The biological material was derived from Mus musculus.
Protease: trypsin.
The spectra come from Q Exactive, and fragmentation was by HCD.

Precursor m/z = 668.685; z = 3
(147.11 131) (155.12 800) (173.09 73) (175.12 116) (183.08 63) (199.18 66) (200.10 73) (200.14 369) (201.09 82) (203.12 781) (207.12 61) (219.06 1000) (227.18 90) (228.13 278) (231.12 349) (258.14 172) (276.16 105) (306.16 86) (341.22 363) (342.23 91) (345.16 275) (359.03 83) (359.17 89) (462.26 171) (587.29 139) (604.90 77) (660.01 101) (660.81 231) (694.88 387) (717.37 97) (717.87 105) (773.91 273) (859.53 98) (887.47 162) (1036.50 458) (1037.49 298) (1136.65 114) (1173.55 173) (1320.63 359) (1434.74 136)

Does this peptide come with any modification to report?
No, nothing to report.

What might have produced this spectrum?
VMNLIIFHSQMLDSVEK
Probability: 99%

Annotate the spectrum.
147.11,y1
199.18,internal LI-CO
200.14,internal NL-CO
203.12,a2
227.18,internal LI
228.13,internal NL
231.12,b2
258.14,y2-H2O
276.16,y2
341.22,internal NLI
345.16,b3
359.17,internal MNL
462.26,y4
587.29,y10²⁺
660.81,y11²⁺
717.37,y12²⁺
717.87,y12²⁺ isotope
773.91,y13²⁺
887.47,y15²⁺
1036.50,y9
1173.55,y10
1320.63,y11

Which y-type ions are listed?
y1, y2, y4, y9, y10, y11, y12, y13 and y15.

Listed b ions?
b2 and b3.

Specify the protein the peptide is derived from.
Nck-associated protein 1-like (Nckap1l, Q8K1X4), residues 514 to 530.

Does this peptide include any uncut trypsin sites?
None present.